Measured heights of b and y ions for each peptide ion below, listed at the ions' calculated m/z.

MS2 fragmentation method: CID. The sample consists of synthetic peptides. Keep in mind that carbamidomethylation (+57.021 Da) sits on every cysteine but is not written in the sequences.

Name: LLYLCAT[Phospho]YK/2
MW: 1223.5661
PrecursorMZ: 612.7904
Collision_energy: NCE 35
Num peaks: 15
227.175 27 b2
310.176 4 y2
390.239 24 b3
491.190 13 y3
499.706 44 y7^2
503.323 10 b4
556.248 6 y8^2
562.227 9 y4
663.353 5 b5
722.258 28 y5
734.391 11 b6
835.342 36 y6
998.405 100 y7
1078.468 1 b8
1111.489 2 y8

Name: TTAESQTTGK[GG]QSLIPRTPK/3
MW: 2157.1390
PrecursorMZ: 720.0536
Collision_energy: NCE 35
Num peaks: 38
244.166 4 y2
251.161 1 y4^2
274.140 4 b3
299.687 4 y5^2
345.213 2 y3
356.229 5 y6^2
403.182 9 b4
412.771 4 y7^2
456.287 6 y8^2
490.214 5 b5
501.314 5 y4
520.317 8 y9^2
560.267 5 b10^2
598.367 75 y5
618.273 7 b6
624.297 8 b11^2
641.385 21 y10^2
667.813 8 b12^2
669.896 46 y11^2
711.451 33 y6
724.355 1 b13^2
770.944 72 y13^2
780.897 13 b14^2
820.368 5 b8
824.535 14 y7
829.423 6 b15^2
834.973 49 y14^2
877.390 4 b9
878.489 100 y15^2
907.474 6 b16^2
911.567 7 y8
943.010 54 y16^2
957.998 5 b17^2
978.529 98 y17^2
1006.524 5 b18^2
1029.053 7 y18^2
1039.626 5 y9
1119.528 2 b10

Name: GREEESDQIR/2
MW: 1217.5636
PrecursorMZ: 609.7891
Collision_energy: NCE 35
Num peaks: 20
175.119 4 y1
214.130 3 b2
288.203 3 y2
343.172 4 b3
402.162 3 b7^2
416.262 83 y3
438.707 2 y7^2
466.191 2 b8^2
472.215 13 b4
531.289 5 y4
581.278 2 y9^2
601.258 31 b5
618.321 17 y5
688.290 3 b6
747.363 22 y6
803.317 100 b7
876.406 13 y7
931.375 19 b8
1005.448 16 y8
1044.459 16 b9

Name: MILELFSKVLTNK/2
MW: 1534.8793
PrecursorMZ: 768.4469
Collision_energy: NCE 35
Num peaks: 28
245.132 8 b2
261.156 8 y2
358.216 10 b3
362.203 18 y3
468.779 9 y8^2
475.287 20 y4
487.258 22 b4
525.321 9 y9^2
574.356 23 y5
587.849 2 b10^2
589.843 9 y10^2
600.343 13 b5
638.373 4 b11^2
646.385 100 y11^2
695.394 2 b12^2
702.451 30 y6
747.411 15 b6
789.483 47 y7
834.443 7 b7
936.551 82 y8
962.538 5 b8
1049.635 47 y9
1061.606 26 b9
1174.690 31 b10
1178.678 26 y10
1275.738 11 b11
1291.762 23 y11
1389.781 4 b12

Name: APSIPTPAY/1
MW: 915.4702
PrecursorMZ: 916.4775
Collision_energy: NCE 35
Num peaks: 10
350.171 52 y3
369.213 5 b4
451.219 4 y4
548.271 100 y5
567.314 18 b6
661.356 8 y6
664.366 1 b7
735.404 12 b8
748.388 2 y7
845.440 3 y8

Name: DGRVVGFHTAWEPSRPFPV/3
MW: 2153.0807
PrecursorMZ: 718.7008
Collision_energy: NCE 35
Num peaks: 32
215.139 3 y2
329.157 1 b3
400.227 3 y7^2
428.225 3 b4
434.725 10 b8^2
459.260 2 y4
485.249 32 b9^2
520.767 19 b10^2
527.294 3 b5
557.788 2 y9^2
584.315 3 b6
593.306 2 y10^2
613.807 23 b11^2
643.830 2 y11^2
678.328 100 b12^2
702.393 3 y6
712.359 7 y12^2
731.383 14 b7
799.446 94 y7
814.404 2 y14^2
848.421 13 b15^2
868.442 8 b8
913.473 3 y16^2
928.489 27 y8
969.490 2 b9
970.482 31 b17^2
1019.008 1 b18^2
1020.034 1 y18^2
1040.527 4 b10
1114.568 33 y9
1185.605 11 y10
1286.653 4 y11

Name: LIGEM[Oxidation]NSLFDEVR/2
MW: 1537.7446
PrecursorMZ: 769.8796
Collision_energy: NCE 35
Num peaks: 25
227.175 4 b2
274.187 17 y2
284.197 3 b3
403.230 24 y3
413.239 10 b4
518.257 58 y4
560.275 6 b5
563.763 22 y9^2
628.285 4 y10^2
656.796 78 y11^2
665.325 100 y5
674.318 8 b6
713.338 41 y12^2
761.350 21 b7
778.409 51 y6
865.441 44 y7
874.434 10 b8
979.484 55 y8
1021.502 10 b9
1126.520 45 y9
1136.529 14 b10
1255.562 6 y10
1265.572 8 b11
1312.584 85 y11
1364.640 9 b12

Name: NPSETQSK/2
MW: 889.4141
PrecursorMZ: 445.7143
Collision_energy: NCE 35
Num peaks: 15
147.113 5 y1
212.103 19 b2
234.145 19 y2
299.135 5 b3
340.167 11 y6^2
362.203 8 y3
388.693 100 y7^2
428.178 78 b4
463.251 24 y4
529.225 3 b5
592.294 27 y5
657.284 5 b6
679.326 49 y6
744.316 3 b7
776.378 5 y7

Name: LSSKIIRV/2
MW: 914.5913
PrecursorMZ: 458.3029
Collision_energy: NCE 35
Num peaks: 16
201.123 9 b2
274.187 10 y2
288.155 3 b3
314.729 13 y5^2
358.245 70 y6^2
387.271 46 y3
399.763 55 b7^2
401.761 100 y7^2
416.250 7 b4
500.355 86 y4
529.334 13 b5
628.450 20 y5
642.419 5 b6
715.482 33 y6
798.520 2 b7
802.515 7 y7

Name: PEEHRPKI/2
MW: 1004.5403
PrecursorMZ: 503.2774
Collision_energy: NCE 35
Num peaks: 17
227.103 31 b2
260.197 4 y2
325.156 3 b5^2
325.708 3 y5^2
356.145 23 b3
357.250 23 y3
373.683 2 b6^2
390.230 18 y6^2
437.730 100 b7^2
454.751 18 y7^2
493.204 20 b4
513.351 21 y4
649.305 39 b5
650.410 57 y5
746.358 2 b6
779.452 54 y6
908.495 7 y7

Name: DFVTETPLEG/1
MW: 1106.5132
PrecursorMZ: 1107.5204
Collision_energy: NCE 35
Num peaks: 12
415.219 28 y4
463.219 1 b4
516.266 15 y5
592.261 2 b5
645.309 3 y6
693.309 35 b6
746.357 7 y7
790.362 3 b7
845.425 3 y8
903.446 16 b8
992.494 9 y9
1032.488 100 b9

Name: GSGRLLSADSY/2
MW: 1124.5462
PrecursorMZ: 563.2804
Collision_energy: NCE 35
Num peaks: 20
182.081 11 y1
269.113 26 y2
358.183 5 b4
384.140 13 y3
429.227 9 b9^2
455.177 10 y4
462.743 2 y8^2
471.267 11 b5
472.743 72 b10^2
491.254 7 y9^2
534.770 8 y10^2
542.209 67 y5
584.352 100 b6
655.293 5 y6
671.383 27 b7
742.421 43 b8
768.377 6 y7
857.448 49 b9
944.480 33 b10
981.500 3 y9